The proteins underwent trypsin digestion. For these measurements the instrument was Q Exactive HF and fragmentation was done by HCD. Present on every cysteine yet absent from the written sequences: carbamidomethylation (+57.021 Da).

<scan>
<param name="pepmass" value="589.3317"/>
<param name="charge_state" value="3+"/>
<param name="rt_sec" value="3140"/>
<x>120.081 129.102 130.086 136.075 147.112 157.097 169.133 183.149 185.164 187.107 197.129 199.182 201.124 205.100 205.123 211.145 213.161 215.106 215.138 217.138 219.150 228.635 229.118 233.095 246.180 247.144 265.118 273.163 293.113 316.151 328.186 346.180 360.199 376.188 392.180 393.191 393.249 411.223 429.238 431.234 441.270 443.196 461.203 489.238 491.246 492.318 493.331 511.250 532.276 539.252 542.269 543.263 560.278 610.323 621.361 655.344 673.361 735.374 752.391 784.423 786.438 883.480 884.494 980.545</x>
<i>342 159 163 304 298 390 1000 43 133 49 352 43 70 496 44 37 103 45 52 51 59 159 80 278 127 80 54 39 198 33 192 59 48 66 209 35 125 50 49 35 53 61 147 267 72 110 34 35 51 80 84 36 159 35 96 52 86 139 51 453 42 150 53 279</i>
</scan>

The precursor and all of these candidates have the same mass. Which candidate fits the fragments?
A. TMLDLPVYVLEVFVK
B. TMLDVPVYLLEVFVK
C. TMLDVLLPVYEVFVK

C = TMLDVLLPVYEVFVK.

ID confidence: firm
What each peak is: a2 at 205.100, y6 at 784.423, y3++ at 197.129, imm F at 120.081, imm Y at 136.075, y1 at 147.112, y8 at 980.545, b2 at 233.095, int VYE at 392.180, int YE at 293.113, int LDV at 328.186, y1-NH3 at 130.086, y1-H2O at 129.102, b5 at 560.278, b8 at 883.480, b4 at 461.203, int PVYEVF at 735.374, int VL-CO at 185.164, y2 at 246.180, y3 at 393.249, y4 at 492.318, int VL at 213.161, y5 at 621.361, b6 at 673.361, b5-H2O at 542.269, int LD at 229.118, int YEVF at 539.252, int VF at 247.144, int VYEV at 491.246, int LD-CO at 201.124, int EVF at 376.188, b4-H2O at 443.196, int VF-CO at 219.150, b3 at 346.180, int YE-CO at 265.118, int LDVL at 441.270, b6-H2O at 655.344, a5 at 532.276, int LP-CO at 183.149, b7 at 786.438, int LP at 211.145